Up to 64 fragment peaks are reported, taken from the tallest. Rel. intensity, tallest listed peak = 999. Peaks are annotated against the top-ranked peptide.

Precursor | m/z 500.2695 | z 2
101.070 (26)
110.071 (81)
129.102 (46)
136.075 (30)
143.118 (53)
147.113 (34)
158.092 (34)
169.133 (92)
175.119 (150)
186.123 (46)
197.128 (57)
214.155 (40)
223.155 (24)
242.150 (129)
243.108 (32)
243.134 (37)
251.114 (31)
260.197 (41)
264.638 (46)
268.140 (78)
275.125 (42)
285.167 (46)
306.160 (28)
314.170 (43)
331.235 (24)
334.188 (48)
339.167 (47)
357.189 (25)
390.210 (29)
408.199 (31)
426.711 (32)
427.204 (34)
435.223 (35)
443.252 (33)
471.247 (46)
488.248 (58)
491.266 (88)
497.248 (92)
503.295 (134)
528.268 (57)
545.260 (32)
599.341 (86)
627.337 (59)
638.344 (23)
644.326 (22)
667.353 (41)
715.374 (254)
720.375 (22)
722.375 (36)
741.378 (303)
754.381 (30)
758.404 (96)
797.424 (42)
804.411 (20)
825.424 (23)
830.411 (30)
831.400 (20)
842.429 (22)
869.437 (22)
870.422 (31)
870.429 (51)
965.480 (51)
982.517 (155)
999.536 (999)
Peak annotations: 101.070 = a1; 158.092 = y1-NH3; 175.119 = y1; 268.140 = b2-NH3; 285.167 = b2; 390.210 = y4; 491.266 = precursor-H2O²⁺; 497.248 = b4; 503.295 = y5; 667.353 = b6; 715.374 = y7; 754.381 = b7; 797.424 = a8; 825.424 = b8; 999.536 = precursor
Proposed sequence: QRPDLGSAR
Certainty: 0.99
PTMs: none | Elemental formula: C40H70N16O14 | Monoisotopic mass: 998.5257 Da | Precursor mass error: -1.3 ppm | Explained intensity: 45% | Bonds covered: 6 of 8 | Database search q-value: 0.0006 | Protein match: DNA replication licensing factor MCM4 (Mcm4, P49717) | Protein positions: 113-121 | Taxon: Mus musculus | Measured neutral mass: 998.524 Da

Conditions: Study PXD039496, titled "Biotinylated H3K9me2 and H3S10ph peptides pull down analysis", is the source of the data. Species of origin: Mus musculus. Recorded for this sample: strain: EGFP-SSC cell line; material: spermatogonial stem cell lysate; treatment: H3S10ph peptide bait; time: 48 h differentiation co-culture; extract: biotin-streptavidin peptide pull-down, on-bead digest. Proteins were subjected to digestion with trypsin. Source instrument: Orbitrap Fusion Lumos. Multiply charged fragments may be listed at their singly charged m/z, since the data were charge-deconvoluted.